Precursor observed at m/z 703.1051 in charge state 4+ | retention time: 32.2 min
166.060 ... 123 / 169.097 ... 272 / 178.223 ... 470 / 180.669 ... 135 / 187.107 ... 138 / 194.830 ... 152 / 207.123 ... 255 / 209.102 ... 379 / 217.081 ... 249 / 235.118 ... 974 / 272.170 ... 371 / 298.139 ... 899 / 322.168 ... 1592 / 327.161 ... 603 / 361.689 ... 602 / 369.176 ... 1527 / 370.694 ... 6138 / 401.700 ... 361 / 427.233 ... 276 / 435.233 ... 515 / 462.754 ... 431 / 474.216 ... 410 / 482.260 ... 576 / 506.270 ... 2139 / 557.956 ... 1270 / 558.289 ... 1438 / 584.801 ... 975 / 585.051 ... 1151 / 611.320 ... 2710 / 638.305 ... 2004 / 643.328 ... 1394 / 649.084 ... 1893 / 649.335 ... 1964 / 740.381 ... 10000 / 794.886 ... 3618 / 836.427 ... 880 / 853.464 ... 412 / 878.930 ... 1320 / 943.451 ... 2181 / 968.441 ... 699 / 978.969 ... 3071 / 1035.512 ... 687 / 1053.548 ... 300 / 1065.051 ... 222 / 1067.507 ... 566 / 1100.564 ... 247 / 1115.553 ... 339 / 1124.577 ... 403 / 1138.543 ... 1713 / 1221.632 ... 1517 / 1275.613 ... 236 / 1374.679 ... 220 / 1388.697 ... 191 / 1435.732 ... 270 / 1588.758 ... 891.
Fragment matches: y(6)+ 740.381, y(6)++ 370.694, b(16)++ 794.886, b(20)++ 978.969, y(11)++ 611.320, b(19)++ 943.451, y(4)+ 506.270, b(13)++ 638.305, y(25)++++ isotope 649.335, y(25)++++ 649.084, b(12)+ 1138.543, y(5)++ 322.168, internal-PAEA 369.176, y(11)+ 1221.632, y(15)+++ isotope 558.289, y(5)+ 643.328, b(18)++ 878.930, y(15)+++ 557.956, internal-PH 235.118, internal-PAE 298.139, b(16)+ 1588.758, y(15)++ 836.427, b(10)+ 968.441, b(21)++ 1035.512, internal-PAEAL 482.260, b(11)+ 1067.507, y(3)+ 435.233, y(8)++ 462.754, y(7)+ 853.464, b(5)+ 474.216, y(10)+ 1124.577, internal-HA 209.102, y(2)+ 272.170, y(9)+ 1053.548, y(7)++ 427.233, internal-PA 169.097, y(13)+ 1435.732, internal-PH-CO 207.123, b(2)+ 217.081, b(13)+ 1275.613, b(14)+ 1374.679
Call: TDTGVHATGQVAHVDVPAEALPHAYPR (99%)
Mods: none; Molecular formula: C123H189N37O39; Error: -1.1 ppm; Protein's organism: Mycolicibacterium smegmatis; Precursor neutral mass: 2808.391 Da; Order not shown by the fragments: T1-D2, T3-V5, H6-Q10, D15-V16, P26-R27

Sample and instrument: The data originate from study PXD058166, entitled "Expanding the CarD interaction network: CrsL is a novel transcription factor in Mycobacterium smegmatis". The sample was sourced from Mycolicibacterium smegmatis. Conditions of this sample: material: cells; genotype: ApeB-FLAG; treatment: anhydrotetracycline induction; dose: 10 ng/mL anhydrotetracycline; time: stationary phase (24 h); medium: Middlebrook 7H9 with 0.2% glycerol and 0.05% Tween 80; extract: anti-FLAG immunoprecipitation eluate. Digested with trypsin. The instrument in this experiment was Orbitrap Fusion Lumos; ions were fragmented by HCD.